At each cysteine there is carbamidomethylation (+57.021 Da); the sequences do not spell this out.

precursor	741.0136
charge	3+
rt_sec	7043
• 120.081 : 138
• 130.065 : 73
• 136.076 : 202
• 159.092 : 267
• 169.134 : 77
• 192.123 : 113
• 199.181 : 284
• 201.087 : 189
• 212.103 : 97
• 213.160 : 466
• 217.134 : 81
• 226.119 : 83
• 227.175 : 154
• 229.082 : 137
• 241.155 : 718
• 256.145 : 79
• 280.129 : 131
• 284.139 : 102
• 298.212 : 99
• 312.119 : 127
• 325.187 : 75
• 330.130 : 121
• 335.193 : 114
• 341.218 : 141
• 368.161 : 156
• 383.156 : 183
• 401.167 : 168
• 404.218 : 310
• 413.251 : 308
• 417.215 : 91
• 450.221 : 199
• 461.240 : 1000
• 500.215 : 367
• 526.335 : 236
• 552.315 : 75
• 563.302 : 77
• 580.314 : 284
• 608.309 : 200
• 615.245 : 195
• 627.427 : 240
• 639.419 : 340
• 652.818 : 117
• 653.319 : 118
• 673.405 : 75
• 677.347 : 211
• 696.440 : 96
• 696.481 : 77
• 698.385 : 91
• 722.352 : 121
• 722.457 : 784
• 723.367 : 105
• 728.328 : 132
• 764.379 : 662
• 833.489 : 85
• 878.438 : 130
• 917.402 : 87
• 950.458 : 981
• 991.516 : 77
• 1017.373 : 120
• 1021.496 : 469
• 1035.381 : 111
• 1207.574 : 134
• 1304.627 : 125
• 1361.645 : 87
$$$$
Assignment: [Acetyl]-GETAMTINGPWAWSNIDTSK - probable, 85%
Chemical formula: C97H145N25O33S
Backbone bonds with an ion: 13 of 19
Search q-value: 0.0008
Source protein: Maltose/maltodextrin-binding periplasmic protein (malE, P0AEX9)
Taxon: Escherichia coli
Observed mass: 2220.019 Da
Ions assigned: 201.087 is a2, 229.082 is b2, 312.119 is b3-H2O, 330.130 is b3, 335.193 is y3, 383.156 is b4-H2O, 401.167 is b4, 417.215 is internal-AMTI, 450.221 is y4, 563.302 is y5, 615.245 is b6-H2O, 652.818 is y11^2, 653.319 is y11^2+i, 677.347 is y6, 728.328 is b7-H2O, 764.379 is y7, 917.402 is b9, 950.458 is y8, 1021.496 is y9, 1207.574 is y10, 1304.627 is y11, 1361.645 is y12

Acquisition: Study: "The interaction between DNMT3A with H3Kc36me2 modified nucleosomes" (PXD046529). The sample analysed here came from Homo sapiens. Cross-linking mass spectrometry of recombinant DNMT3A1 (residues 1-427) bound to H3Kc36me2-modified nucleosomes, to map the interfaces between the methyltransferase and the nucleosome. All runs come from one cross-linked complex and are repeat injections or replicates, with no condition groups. DNMT3A1(1-427):H3Kc36me2 nucleosome complex cross-linked with EDC/sulfo-NHS, high-MW SDS-PAGE bands excised, trypsin digested, StageTip desalted; EASY-Spray 50 cm C18 nanoLC, Orbitrap Fusion Lumos, DDA, HCD, high/high acquisition. Proteins were digested with trypsin. The instrument used was Orbitrap Fusion Lumos.